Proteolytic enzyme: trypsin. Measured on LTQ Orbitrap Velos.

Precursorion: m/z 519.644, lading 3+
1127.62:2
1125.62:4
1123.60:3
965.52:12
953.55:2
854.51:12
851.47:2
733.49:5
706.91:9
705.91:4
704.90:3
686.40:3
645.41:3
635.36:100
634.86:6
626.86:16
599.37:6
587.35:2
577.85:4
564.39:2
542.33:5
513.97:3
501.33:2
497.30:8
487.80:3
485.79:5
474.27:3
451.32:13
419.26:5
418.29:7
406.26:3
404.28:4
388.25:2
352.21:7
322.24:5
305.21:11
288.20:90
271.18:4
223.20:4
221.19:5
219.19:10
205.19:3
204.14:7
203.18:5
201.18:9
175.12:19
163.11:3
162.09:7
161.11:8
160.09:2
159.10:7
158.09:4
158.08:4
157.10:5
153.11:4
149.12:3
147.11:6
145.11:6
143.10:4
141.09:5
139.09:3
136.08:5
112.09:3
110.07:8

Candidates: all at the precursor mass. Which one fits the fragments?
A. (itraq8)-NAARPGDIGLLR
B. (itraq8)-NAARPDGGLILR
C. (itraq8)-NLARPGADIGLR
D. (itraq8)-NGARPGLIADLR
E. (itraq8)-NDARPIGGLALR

D, that is, (itraq8)-NGARPGLIADLR.

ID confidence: 99%
Fragment matches: y1 175.12; y2 288.20; y4 474.27; y5 587.35; y8 854.51; b1 419.26; b4^2+ 352.21; b7^2+ 485.79; b8^2+ 542.33; b9^2+ 577.85; b10^2+ 635.36; y1-NH3 158.09; y2-NH3 271.18; y9-NH3^2+ 497.30; b4-NH3 686.40; b7-NH3 953.55; b10-NH3^2+ 626.86; precursor-NH3^3+ 513.97; immonium R-NH3 112.09; intact tag 305.21